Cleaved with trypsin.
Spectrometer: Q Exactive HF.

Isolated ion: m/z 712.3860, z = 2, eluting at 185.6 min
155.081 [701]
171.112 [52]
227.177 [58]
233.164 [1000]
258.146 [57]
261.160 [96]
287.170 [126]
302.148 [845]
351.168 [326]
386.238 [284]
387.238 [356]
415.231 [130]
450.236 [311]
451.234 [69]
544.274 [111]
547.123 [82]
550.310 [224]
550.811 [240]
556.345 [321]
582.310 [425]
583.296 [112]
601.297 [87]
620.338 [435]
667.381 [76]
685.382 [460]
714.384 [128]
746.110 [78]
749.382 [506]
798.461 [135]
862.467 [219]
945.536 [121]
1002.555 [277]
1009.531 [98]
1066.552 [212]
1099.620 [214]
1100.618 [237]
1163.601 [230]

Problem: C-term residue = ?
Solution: It is lysine (K).

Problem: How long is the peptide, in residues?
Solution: The peptide has 13 residues.

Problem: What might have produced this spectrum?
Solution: FIPGFIEGIVGM[Oxidation]K
ID confidence: almost certain, 99%

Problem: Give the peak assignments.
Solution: 233.164 -> a2 | 302.148 -> int PGF | 155.081 -> int PG | 749.382 -> y7 | 685.382 -> y7-CH4SO | 620.338 -> y6 | 582.310 -> y11++ | 387.238 -> a4 | 351.168 -> y3 | 556.345 -> y6-CH4SO | 450.236 -> y4 | 386.238 -> y4-CH4SO | 1002.555 -> y10-CH4SO | 550.811 -> y11-CH4SO++ 13C | 1163.601 -> y11 | 550.310 -> y11-CH4SO++ | 862.467 -> y8 | 1066.552 -> y10 | 415.231 -> b4 | 287.170 -> y3-CH4SO | 945.536 -> y9-CH4SO | 544.274 -> int PGFIE | 1009.531 -> y9 | 261.160 -> b2 | 601.297 -> int PGFIEG | 171.112 -> int GI